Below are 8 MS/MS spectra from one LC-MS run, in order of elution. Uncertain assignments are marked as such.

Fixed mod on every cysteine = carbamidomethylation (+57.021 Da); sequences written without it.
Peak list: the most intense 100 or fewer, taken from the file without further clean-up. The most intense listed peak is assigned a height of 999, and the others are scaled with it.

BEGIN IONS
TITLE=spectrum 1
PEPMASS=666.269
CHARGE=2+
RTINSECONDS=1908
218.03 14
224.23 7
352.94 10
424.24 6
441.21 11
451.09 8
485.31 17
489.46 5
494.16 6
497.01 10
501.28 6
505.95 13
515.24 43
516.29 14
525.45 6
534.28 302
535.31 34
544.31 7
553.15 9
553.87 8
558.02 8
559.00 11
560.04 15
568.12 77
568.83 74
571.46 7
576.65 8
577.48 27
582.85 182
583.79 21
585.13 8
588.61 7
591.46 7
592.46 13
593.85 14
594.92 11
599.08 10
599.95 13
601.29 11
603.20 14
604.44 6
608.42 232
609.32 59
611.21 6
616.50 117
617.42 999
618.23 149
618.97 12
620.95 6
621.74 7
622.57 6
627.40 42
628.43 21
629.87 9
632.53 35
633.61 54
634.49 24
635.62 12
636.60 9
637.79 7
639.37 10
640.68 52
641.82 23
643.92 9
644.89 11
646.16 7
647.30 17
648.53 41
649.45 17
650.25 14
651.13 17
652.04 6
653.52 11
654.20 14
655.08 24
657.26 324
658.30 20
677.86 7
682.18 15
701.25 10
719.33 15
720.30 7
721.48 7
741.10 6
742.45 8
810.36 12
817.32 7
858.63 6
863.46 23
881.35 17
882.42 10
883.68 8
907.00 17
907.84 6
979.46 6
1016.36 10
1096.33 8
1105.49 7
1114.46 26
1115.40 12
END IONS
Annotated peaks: prec-H3PO4++ 617.42, prec-H2O++ 657.26, y10++ 534.28, y11++ 582.85, y5+ 515.24, b10+ 1114.46, y8-H2O+ 863.46, y5+ isotope 516.29, b10+ isotope 1115.40
Hits:
#1 S[Phospho]PGEAKS[Phospho]PAEAK | probable, 90%
Taxon: Mus musculus
Order not fixed by the main ion series: G3-S7, P8-E10, A11-K12

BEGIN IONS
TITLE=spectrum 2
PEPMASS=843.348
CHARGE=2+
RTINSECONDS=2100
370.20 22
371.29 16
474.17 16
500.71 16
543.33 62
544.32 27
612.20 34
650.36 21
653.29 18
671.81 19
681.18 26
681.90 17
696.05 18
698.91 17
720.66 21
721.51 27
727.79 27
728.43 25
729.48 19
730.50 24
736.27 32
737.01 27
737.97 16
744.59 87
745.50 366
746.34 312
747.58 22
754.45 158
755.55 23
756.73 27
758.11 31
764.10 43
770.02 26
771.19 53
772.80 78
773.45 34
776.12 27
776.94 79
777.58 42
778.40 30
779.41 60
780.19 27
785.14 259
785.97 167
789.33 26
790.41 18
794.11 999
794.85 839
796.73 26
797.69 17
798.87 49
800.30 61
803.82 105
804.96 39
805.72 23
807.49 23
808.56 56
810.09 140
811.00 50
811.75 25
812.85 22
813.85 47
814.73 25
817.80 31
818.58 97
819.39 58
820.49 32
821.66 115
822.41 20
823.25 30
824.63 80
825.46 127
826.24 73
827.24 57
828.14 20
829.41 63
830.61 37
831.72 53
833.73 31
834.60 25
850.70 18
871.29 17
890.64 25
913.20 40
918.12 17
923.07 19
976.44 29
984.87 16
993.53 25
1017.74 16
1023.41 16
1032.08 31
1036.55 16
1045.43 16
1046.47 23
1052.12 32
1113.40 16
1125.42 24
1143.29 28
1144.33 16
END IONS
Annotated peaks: no ion series assigned
Hits: no reliable match

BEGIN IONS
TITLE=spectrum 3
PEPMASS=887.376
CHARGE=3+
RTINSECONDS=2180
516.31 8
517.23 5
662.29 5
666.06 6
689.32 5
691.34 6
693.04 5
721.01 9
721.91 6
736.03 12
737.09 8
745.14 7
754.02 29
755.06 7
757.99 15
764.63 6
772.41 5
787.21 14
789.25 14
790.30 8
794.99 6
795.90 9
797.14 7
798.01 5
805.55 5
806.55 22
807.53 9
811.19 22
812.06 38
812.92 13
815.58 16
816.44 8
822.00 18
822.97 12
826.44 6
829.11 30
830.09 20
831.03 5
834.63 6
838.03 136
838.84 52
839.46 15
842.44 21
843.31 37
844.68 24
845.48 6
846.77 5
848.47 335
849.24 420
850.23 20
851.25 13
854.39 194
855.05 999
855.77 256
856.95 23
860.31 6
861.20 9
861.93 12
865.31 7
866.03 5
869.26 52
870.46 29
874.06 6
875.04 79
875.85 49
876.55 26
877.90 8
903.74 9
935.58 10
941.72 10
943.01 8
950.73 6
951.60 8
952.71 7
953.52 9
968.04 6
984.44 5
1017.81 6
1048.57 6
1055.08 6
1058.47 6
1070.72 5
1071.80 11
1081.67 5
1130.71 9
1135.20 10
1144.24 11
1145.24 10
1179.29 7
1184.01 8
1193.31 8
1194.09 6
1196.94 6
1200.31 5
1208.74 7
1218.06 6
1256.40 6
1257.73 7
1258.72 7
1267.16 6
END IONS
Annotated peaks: no ion series assigned
Hits: unidentified

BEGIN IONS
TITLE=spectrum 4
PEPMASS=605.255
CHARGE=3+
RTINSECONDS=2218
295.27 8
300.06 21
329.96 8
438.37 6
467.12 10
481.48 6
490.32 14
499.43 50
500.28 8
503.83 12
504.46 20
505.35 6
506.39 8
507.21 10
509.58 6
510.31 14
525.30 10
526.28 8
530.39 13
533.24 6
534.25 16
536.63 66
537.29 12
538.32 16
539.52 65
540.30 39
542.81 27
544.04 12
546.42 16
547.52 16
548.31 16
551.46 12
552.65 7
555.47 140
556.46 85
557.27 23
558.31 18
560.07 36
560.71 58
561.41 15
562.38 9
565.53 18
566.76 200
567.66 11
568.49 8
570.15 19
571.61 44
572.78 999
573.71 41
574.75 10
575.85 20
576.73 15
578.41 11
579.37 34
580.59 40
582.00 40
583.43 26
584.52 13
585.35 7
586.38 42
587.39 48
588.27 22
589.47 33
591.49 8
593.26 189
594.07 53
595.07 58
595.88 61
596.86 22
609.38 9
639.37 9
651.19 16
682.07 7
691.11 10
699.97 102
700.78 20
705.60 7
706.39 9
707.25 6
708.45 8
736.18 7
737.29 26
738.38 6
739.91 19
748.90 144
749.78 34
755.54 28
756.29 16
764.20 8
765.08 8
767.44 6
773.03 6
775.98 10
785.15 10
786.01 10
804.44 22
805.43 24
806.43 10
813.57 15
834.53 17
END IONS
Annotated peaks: prec-H3PO4+++ 572.78, y13++ 748.90, y13-H3PO4++ 699.97, y7+ 737.29, y7+ isotope 738.38
Hits:
#1 STEPS[Phospho]HSRDAS[Phospho]PVGVK | possible, 55%
#2 STEPS[Phospho]HS[Phospho]RDASPVGVK | unlikely, 15%
#3 STEPSHS[Phospho]RDAS[Phospho]PVGVK | unlikely, 15%
Positional isomers that this scan does not fully resolve.
Taxon: Mus musculus

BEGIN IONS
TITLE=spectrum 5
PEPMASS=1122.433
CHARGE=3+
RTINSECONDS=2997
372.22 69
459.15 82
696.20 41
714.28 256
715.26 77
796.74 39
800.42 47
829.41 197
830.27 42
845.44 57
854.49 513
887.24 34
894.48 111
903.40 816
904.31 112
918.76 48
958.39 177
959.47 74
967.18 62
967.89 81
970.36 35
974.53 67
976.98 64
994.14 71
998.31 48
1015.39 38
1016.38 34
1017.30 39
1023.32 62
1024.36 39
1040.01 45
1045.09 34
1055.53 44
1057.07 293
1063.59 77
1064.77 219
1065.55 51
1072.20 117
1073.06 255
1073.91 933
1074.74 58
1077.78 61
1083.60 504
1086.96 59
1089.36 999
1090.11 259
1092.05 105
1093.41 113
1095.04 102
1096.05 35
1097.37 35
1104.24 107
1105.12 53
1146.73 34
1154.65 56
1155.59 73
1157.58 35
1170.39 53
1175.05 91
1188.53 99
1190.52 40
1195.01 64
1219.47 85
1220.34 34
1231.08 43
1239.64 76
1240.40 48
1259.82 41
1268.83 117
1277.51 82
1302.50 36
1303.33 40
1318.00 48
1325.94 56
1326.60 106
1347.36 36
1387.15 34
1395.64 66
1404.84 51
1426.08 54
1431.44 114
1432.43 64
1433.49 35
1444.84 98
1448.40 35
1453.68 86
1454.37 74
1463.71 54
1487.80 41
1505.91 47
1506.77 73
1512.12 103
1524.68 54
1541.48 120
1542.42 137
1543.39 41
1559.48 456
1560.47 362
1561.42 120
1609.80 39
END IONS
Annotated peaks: no ion series assigned
Hits: unknown

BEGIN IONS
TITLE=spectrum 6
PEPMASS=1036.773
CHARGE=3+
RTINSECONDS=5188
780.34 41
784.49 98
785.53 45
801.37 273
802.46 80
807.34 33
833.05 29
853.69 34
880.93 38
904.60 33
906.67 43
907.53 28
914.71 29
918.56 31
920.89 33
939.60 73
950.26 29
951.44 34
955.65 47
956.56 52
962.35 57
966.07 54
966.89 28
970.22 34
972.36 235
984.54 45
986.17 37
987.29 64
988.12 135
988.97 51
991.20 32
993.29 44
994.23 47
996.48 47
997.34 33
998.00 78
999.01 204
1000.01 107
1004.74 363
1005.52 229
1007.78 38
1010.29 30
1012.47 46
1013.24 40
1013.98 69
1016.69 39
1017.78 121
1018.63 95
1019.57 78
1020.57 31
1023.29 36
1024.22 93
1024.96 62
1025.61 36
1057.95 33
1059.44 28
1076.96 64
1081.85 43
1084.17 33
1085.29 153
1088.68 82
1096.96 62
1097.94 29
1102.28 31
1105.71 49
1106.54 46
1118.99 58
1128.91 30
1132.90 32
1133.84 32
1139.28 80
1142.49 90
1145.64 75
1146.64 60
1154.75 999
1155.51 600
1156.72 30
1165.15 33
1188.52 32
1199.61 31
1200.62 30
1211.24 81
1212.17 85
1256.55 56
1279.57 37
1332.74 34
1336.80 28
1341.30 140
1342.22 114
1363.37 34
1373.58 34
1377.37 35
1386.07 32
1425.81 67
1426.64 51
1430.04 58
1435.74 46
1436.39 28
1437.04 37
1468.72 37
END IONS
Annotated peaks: y20++ 1154.75, b7+ 801.37, y17++ 999.01, y23++ 1341.30, b15-H3PO4++ or b7-NH3+ 784.49, y21++ 1211.24, b7+ isotope 802.46, y6+ 780.34, b11+ 1199.61
Hits:
#1 NLEAPYIPDVSS[Phospho]PSDTSNFDVDDDM[Oxidation]LR | possible, 60%
#2 NLEAPYIPDVSSPSDTS[Phospho]NFDVDDDM[Oxidation]LR | unlikely, 15%
#3 NLEAPYIPDVSSPSDT[Phospho]SNFDVDDDM[Oxidation]LR | unlikely, 5%
Positional isomers that this scan does not fully resolve.

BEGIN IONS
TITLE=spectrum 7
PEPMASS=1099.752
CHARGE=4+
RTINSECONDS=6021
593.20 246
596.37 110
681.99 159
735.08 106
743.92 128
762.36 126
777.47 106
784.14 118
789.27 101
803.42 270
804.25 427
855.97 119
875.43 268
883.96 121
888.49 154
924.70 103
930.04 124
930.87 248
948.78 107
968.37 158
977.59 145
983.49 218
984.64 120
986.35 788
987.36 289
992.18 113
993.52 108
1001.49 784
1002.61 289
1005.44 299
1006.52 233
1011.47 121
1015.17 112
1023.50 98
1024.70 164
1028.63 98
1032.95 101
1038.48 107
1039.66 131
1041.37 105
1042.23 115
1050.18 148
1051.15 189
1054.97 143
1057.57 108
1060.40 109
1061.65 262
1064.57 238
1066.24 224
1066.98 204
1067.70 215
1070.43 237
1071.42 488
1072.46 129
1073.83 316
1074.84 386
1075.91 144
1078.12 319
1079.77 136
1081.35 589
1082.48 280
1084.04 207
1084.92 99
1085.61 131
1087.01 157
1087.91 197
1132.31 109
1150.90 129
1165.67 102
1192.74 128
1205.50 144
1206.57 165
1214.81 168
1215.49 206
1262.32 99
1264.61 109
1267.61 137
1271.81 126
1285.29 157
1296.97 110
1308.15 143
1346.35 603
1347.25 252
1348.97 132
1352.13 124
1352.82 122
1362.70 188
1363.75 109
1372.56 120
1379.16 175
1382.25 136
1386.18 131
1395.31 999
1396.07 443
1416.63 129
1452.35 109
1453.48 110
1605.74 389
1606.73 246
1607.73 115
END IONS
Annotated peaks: no ion series assigned
Hits: unidentified

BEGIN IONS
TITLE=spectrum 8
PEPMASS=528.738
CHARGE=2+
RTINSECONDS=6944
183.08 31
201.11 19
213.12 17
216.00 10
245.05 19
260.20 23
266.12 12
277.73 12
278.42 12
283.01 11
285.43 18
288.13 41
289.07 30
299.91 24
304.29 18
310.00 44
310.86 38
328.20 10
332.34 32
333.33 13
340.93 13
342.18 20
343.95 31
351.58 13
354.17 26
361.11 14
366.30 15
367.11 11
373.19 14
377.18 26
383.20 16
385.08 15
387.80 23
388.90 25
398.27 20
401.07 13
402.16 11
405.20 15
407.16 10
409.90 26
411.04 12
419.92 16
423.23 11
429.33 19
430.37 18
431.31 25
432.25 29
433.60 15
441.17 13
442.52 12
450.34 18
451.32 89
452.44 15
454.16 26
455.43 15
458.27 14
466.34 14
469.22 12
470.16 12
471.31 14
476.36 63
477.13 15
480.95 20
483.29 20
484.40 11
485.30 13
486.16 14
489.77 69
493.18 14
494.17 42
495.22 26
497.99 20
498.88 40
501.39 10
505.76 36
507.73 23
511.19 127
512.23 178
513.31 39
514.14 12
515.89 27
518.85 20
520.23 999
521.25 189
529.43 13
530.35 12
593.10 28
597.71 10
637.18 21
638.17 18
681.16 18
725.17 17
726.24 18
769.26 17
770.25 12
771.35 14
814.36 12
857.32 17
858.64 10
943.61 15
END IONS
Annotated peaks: no ion series assigned
Hits: not identified

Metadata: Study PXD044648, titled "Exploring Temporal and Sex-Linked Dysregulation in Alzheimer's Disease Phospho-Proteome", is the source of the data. The sample material stems from Mus musculus. Sample details: material: hippocampus; time: 9 months of age; extract: TiO2-enriched phosphopeptides. The proteins were cleaved with trypsin. Peptides were fragmented with CID and the spectra were recorded on LTQ Orbitrap Elite. MS2 resolution: low (0.5 m/z tolerance).